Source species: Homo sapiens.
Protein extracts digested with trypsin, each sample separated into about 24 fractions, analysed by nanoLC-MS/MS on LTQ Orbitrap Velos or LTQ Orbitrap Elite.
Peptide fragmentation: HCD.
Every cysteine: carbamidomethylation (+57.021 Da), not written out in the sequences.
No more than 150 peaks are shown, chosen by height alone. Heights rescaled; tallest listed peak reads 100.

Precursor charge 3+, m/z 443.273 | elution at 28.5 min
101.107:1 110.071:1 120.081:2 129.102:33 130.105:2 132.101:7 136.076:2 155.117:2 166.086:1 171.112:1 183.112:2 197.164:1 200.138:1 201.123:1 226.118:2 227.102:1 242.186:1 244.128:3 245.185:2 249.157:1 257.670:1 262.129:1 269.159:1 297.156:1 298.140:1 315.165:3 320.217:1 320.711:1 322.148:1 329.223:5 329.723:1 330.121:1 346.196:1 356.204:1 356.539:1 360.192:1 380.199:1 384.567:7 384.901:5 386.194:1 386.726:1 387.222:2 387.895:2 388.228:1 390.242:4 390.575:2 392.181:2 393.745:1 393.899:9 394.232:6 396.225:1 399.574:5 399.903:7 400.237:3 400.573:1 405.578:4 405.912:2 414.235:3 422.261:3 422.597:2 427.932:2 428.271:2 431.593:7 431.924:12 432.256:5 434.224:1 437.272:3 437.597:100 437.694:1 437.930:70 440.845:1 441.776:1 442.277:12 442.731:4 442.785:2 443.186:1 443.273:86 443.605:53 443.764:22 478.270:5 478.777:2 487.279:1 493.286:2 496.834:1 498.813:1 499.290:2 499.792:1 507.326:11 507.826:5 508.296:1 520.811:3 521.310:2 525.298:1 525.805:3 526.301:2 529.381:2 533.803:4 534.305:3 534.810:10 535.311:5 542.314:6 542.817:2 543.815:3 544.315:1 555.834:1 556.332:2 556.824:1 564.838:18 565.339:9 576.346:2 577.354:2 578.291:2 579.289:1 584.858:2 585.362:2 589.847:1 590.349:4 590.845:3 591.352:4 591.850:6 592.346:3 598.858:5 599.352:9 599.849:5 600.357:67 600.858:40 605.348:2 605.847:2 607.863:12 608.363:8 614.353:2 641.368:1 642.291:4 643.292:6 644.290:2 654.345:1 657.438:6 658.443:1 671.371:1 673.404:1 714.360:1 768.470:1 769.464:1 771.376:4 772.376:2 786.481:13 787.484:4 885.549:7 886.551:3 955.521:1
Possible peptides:
- KADKVEQRKLL | confident, 99%
Mods: none
Chemical formula: C58H106N18O17
Theoretical neutral mass: 1326.7983 Da
Cleavages seen: 10 of 10
Organism: Homo sapiens
Observed mass: 1326.797 Da
Order taken from the database: none
Ion assignments:
- 132.101: y1
- 245.185: y2
- 529.381: y4
- 657.438: y5
- 329.223: y5^2+
- 786.481: y6
- 393.745: y6^2+
- 885.549: y7
- 507.326: y8^2+
- 564.838: y9^2+
- 600.357: y10^2+
- 400.573: y10^3+
- 200.138: b2
- 315.165: b3
- 671.371: b6
- 955.521: b8
- 478.270: b8^2+
- 542.314: b9^2+
- 598.858: b10^2+
- 320.711: y5-17^2+
- 768.470: y6-18
- 498.813: y8-17^2+
- 555.834: y9-18^2+
- 591.850: y10-17^2+
- 183.112: b2-17
- 297.156: b3-18
- 298.140: b3-17
- 525.298: b5-17
- 654.345: b6-17
- 533.803: b9-17^2+
- 589.847: b10-18^2+
- 590.349: b10-17^2+
- 101.107: a1
- 437.272: precursor-18^3+
- 437.597: precursor-17^3+
- 443.273: precursor^3+
- 242.186: internal KL
- 244.128: internal DK
- 414.235: internal ADKV
- 329.723: y5^2+ isotope
- 437.930: precursor-17^3+ isotope
- 443.605: precursor^3+ isotope
- 507.826: y8^2+ isotope
- 534.305: b9-17^2+ isotope
- 542.817: b9^2+ isotope
- 556.332: y9-18^2+ isotope
- 565.339: y9^2+ isotope
- 590.845: b10-17^2+ isotope
- 591.352: b10-17^2+ 2nd isotope
- 592.346: y10-17^2+ isotope
- 600.858: y10^2+ isotope
- 658.443: y5 isotope
- 787.484: y6 isotope
- 886.551: y7 isotope